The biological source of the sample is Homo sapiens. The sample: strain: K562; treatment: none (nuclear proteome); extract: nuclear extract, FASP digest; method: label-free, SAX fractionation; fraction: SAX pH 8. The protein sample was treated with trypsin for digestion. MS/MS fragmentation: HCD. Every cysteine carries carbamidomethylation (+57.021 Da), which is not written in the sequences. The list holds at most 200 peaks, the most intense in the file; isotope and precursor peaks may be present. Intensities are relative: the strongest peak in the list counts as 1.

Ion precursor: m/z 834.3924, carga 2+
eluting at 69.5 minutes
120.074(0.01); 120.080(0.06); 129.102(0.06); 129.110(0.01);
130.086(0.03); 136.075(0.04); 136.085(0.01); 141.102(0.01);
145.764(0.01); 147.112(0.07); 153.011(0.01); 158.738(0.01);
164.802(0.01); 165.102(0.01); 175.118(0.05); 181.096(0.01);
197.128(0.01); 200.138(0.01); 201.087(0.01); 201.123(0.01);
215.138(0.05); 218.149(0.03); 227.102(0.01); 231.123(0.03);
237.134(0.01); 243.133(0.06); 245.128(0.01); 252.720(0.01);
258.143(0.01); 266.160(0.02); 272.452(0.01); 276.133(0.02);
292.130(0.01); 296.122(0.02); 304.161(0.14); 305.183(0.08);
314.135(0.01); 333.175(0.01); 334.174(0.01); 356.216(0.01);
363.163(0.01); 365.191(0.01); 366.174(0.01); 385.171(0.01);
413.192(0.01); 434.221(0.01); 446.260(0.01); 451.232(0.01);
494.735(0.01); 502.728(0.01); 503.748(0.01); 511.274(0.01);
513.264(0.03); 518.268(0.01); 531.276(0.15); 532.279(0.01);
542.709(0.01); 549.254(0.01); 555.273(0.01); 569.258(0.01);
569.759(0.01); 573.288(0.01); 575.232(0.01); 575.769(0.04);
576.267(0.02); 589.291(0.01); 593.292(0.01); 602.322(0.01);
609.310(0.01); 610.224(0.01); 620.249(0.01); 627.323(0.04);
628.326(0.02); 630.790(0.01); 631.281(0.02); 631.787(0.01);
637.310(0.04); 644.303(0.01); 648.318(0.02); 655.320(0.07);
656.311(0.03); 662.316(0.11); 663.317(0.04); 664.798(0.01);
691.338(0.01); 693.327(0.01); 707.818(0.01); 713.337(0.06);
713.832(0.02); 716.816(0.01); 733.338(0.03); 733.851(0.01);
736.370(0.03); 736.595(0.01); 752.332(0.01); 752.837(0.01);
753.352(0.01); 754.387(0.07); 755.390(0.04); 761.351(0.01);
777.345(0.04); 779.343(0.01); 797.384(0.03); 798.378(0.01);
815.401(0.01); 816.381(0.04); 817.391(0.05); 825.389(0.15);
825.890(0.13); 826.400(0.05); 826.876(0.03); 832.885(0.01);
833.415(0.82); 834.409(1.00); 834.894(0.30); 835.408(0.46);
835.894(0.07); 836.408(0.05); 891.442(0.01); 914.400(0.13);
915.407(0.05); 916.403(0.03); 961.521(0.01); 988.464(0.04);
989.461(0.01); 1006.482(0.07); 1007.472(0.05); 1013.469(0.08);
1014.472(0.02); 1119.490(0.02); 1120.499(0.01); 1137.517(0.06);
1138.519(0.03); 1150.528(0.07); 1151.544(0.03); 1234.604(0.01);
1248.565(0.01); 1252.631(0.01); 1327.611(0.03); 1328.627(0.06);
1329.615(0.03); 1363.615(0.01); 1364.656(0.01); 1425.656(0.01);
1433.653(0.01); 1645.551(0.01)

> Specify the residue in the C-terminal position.
Lysine, i.e. K.

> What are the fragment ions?
120.080  imm(F)
129.102  y_1-H2O
130.086  y_1-NH3
147.112  y_1
200.138  y_2-H2O
201.123  y_2-NH3
215.138  a_2
218.149  y_2
227.102  internal PE
237.134  internal HV
243.133  b_2
276.133  internal FQ
296.122  internal PES-H2O
305.183  y_3
314.135  internal PES
365.191  internal QHV
385.171  internal PESA
413.192  internal FQH
434.221  y_4
494.735  b_8-H2O^2
503.748  b_8^2
513.264  y_5-H2O
518.268  b_4
531.276  y_5
532.279  y_5+i
569.258  b_9^2
569.759  b_9^2+i
575.769  y_10^2
576.267  y_10^2+i
627.323  a_5
628.326  a_5+i
630.790  y_11-H2O^2
631.281  y_11-NH3^2
631.787  y_11-NH3^2+i
637.310  b_5-H2O
644.303  y_6-H2O
655.320  b_5
662.316  y_6
663.317  y_6+i
713.337  y_12^2
716.816  b_12-H2O^2
736.370  b_6-H2O
752.332  b_13-H2O^2
752.837  b_13-NH3^2
754.387  b_6
755.390  b_6+i
761.351  b_13^2
777.345  y_7
825.389  parent-H2O^2
825.890  parent-H2O^2+i
891.442  b_7
914.400  y_8
915.407  y_8+i
916.403  y_8+2i
988.464  b_8-H2O
989.461  b_8-H2O+i
1006.482  b_8
1013.469  y_9
1014.472  y_9+i
1119.490  b_9-H2O
1120.499  b_9-H2O+i
1137.517  b_9
1138.519  b_9+i
1150.528  y_10
1363.615  b_11
1425.656  y_12

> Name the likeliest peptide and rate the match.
{"ELFQHVHDMPESAK": 0.99}

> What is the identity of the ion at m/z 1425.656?
Ion: y_12. m/z: 1425.656. Corresponds to the last 12 residues (FQHVHDMPESAK), charge 1+.

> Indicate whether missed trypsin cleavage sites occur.
No site was missed.

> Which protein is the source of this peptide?
Rho GTPase-activating protein 19 (ARHGAP19, Q14CB8), residues 375 to 388.